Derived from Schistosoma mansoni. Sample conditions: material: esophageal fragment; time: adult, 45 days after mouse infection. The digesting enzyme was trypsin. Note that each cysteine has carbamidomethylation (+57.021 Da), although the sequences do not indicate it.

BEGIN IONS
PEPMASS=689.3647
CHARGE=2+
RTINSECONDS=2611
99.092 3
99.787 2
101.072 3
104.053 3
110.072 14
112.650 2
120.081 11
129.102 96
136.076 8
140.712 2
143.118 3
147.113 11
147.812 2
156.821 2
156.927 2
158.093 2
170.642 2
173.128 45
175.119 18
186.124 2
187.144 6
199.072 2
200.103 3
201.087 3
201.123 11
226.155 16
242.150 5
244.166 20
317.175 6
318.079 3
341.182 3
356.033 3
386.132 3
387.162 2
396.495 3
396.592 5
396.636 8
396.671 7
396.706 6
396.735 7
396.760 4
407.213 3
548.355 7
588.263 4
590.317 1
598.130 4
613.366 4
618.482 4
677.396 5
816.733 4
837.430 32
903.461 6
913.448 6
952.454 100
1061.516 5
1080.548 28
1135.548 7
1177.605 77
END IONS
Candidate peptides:
1. SIPKDCELIFR - 99%
Molecular formula: C61H100N16O18S
Theoretical neutral mass: 1376.7122 Da
Explained intensity: 55%
Bonds covered: 7 of 10
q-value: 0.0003
Residues whose order the peaks leave open: S1-I2, L8-F10
Annotation: 120.081 = F immonium | 158.093 = y1-NH3 | 173.128 = a2 | 175.119 = y1 | 201.123 = b2 | 226.155 = internal PK | 341.182 = internal PKD | 548.355 = y4 | 677.396 = y5 | 837.430 = y6 | 952.454 = y7 | 1080.548 = y8 | 1177.605 = y9